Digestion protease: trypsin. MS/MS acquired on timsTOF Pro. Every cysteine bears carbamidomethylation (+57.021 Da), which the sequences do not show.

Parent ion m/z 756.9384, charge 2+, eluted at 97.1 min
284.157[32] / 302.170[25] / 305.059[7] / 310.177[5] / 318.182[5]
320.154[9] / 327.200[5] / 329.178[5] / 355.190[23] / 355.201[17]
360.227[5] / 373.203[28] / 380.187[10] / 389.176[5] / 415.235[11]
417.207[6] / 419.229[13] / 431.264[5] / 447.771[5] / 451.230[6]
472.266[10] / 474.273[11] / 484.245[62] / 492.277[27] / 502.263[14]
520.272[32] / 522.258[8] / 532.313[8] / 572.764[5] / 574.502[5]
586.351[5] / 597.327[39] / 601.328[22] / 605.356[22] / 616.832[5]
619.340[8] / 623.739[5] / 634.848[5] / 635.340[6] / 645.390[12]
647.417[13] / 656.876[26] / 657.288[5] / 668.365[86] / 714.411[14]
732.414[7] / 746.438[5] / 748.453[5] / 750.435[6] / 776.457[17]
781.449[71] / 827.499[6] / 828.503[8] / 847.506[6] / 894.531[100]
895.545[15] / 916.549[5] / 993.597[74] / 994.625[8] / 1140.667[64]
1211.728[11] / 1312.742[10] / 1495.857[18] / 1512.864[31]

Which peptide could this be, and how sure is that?
SLTAFVLIALHEAK
Estimated probability: 99%

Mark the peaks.
284.157 = b3-H2O; 302.170 = b3; 320.154 = int(TAF); 329.178 = y3-H2O; 355.201 = b4-H2O; 360.227 = int(FVL); 373.203 = b4; 380.187 = int(LHE); 431.264 = int(AFVL); 447.771 = y8 2+; 484.245 = y4; 492.277 = a5; 502.263 = b5-H2O; 520.272 = b5; 597.327 = y5; 601.328 = b6-H2O; 619.340 = b6; 656.876 = y12 2+; 668.365 = y6; 714.411 = b7-H2O; 732.414 = b7; 781.449 = y7; 827.499 = b8-H2O; 894.531 = y8; 916.549 = b9; 993.597 = y9; 1140.667 = y10; 1312.742 = y12; 1512.864 = prec

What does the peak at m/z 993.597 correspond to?
At m/z 993.597: y9, corresponding to the last 9 residues (VLIALHEAK), charge 1+.

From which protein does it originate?
Complement C3 (C3, Q2UVX4), residues 1141 to 1154 (shared; other genes: 1).

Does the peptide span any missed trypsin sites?
No missed cleavages.